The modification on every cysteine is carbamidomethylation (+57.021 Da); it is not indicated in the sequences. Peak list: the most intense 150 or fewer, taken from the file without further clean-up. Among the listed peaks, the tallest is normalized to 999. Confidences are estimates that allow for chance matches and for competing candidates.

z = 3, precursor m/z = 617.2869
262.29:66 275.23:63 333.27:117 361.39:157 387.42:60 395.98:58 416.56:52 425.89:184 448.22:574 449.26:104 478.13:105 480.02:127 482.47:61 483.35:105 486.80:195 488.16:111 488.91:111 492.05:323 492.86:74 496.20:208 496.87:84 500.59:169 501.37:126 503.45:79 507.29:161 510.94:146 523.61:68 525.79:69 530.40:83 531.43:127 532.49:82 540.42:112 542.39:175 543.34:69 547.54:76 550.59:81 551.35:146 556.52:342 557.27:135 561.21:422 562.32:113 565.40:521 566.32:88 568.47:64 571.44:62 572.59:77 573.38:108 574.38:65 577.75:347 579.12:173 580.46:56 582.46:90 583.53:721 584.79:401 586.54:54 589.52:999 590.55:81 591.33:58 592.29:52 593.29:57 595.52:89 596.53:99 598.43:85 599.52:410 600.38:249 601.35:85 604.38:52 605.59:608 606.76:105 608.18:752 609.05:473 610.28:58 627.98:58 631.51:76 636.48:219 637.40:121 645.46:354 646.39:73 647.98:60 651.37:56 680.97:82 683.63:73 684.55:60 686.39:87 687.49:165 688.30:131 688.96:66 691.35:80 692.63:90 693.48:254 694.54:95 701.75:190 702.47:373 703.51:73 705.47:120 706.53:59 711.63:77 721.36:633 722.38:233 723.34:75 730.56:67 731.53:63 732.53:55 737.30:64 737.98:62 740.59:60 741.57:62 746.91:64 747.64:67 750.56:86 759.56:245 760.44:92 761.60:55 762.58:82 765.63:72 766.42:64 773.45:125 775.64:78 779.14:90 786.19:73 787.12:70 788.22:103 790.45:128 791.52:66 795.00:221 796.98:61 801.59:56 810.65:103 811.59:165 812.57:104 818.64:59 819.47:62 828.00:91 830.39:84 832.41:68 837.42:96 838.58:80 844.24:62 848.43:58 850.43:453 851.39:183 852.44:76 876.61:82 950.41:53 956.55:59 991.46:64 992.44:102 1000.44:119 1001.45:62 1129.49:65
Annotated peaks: y3 +ASR = 333.27; y4 +D = 448.22; y5 +L = 561.21; y6 +C = 721.36; y6++ = 361.39; y7 +E = 850.43; y7++ = 425.89; y8++ +Y = 507.29; y10++ +NS = 608.18; y11++ +S = 651.37; b8 = 837.42; b9 +Y = 1000.44; b10 +E = 1129.49; b10++ = 565.40; b11++ +C = 645.46; b13++ +LD = 759.56; b14++ +A = 795.00; y7-H2O = 832.41; b8-H2O = 819.47; b10-H2O++ = 556.52; b11-H2O++ or b6 = 636.48; b7 or b13-H2O++ = 750.56; y4 isotope = 449.26; y5 isotope = 562.32; y6 isotope = 722.38; y7 isotope = 851.39; b9 isotope = 1001.45
Top hit: GLQHLSNSYECLDASR 99%
Modified residues: only the fixed ones | Elemental formula: C76H120N24O28S | Monoisotopic mass: 1848.8425 Da | Mass error: -1.9 ppm | Cleavages seen: 9 of 15 | Neutral mass: 1848.839 Da

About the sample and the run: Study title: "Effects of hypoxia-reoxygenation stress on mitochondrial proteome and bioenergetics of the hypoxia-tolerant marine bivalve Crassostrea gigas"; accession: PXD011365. Organism(s): Magallana gigas. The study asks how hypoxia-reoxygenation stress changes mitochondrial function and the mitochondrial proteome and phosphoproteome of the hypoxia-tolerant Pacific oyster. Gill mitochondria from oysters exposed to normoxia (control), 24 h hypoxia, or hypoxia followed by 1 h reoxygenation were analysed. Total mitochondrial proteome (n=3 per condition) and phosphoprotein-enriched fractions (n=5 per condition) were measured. The sample: material: gill mitochondria; extract: phosphoprotein-enriched mitochondrial proteins. Proteins were subjected to digestion with trypsin. MS2 resolution: low (0.5 m/z tolerance).